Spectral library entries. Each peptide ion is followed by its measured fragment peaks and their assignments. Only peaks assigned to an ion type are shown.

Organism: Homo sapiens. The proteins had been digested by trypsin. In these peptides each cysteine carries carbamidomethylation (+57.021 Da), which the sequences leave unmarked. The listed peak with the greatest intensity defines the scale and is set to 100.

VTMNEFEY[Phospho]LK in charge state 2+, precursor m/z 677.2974
201.126; 11 = b(2)
314.150; 7 = b(3)-H2O
332.167; 12 = b(3)
347.137; 8 = TMN internal
373.081; 9 = EY[Phospho] internal
406.159; 9 = EFE internal
503.227; 26 = y(3)
557.242; 10 = b(5)-H2O
619.252; 17 = y(9)-NH3^2
627.754; 33 = y(9)^2
632.268; 27 = y(4)
779.339; 66 = y(5)
890.365; 12 = y(6)-H2O
908.375; 8 = y(6)
1005.387; 7 = y(7)-NH3
1022.420; 100 = y(7)
1153.467; 26 = y(8)
1254.518; 12 = y(9)
Reliability: 99%

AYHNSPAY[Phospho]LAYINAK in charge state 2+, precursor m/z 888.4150
332.197; 2 = y(3)
372.169; 5 = b(3)
486.207; 7 = b(4)
545.244; 2 = y(9)-NH3^2
573.239; 6 = b(5)
608.344; 2 = y(5)
666.282; 3 = b(11)^2
679.374; 2 = y(6)
723.319; 2 = b(7)-H2O
771.357; 5 = y(13)^2
1097.452; 2 = b(9)
1331.534; 2 = b(11)
1775.814; 100 = precursor
Reliability: 95%